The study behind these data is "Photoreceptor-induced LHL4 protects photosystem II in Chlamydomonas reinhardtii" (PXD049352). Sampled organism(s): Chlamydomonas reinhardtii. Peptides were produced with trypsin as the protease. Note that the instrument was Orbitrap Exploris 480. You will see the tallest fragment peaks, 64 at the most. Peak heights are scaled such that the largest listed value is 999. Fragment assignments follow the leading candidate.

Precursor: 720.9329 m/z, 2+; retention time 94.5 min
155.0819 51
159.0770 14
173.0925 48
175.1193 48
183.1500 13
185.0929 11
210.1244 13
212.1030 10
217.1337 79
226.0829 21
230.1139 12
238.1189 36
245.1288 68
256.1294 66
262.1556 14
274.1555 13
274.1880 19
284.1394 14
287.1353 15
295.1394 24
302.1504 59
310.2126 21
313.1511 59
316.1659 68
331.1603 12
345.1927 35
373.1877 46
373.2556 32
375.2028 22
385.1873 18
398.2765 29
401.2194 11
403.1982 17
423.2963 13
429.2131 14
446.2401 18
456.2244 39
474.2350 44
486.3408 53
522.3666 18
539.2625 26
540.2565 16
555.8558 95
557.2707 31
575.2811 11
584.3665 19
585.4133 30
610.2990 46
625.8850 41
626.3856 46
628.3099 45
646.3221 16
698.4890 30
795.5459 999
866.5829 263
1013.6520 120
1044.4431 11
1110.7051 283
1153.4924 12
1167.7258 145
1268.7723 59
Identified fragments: 175.1193 [y1], 274.1880 [y2], 373.2556 [y3], 486.3408 [y4], 585.4133 [y5], 698.4890 [y6], 795.5459 [y7], 398.2765 [y7^2], 866.5829 [y8], 1013.6520 [y9], 1110.7051 [y10], 555.8558 [y10^2], 1167.7258 [y11], 584.3665 [y11^2], 1268.7723 [y12], 173.0925 [b2], 331.1603 [b4], 575.2811 [b6], 646.3221 [b7], 625.8850 [y12-H2O^2], 155.0819 [b2-H2O], 256.1294 [b3-H2O], 313.1511 [b4-H2O], 557.2707 [b6-H2O], 628.3099 [b7-H2O], 159.0770 [internal-TG], 217.1337 [internal-PF-CO], 245.1288 [internal-PF], 302.1504 [internal-GPF], 310.2126 [internal-PLV], 316.1659 [internal-PFA], 373.1877 [internal-GPFA], 403.1982 [internal-TGPF], 423.2963 [internal-PLVI], 522.3666 [internal-PLVIV], 626.3856 [y12-H2O^2 isotope]
First choice: ATTGPFAPLVIVVR
Probability correct: 99%
PTMs: none
Monoisotopic mass: 1439.8500 Da
Precursor mass error: +0.8 ppm
Matched intensity: 86%
Bonds covered: 12 of 13
Protein: Uncharacterized protein (CHLRE_05g242400v5, A8I547)
Protein positions: 73-86
Order taken from the database: A1-T2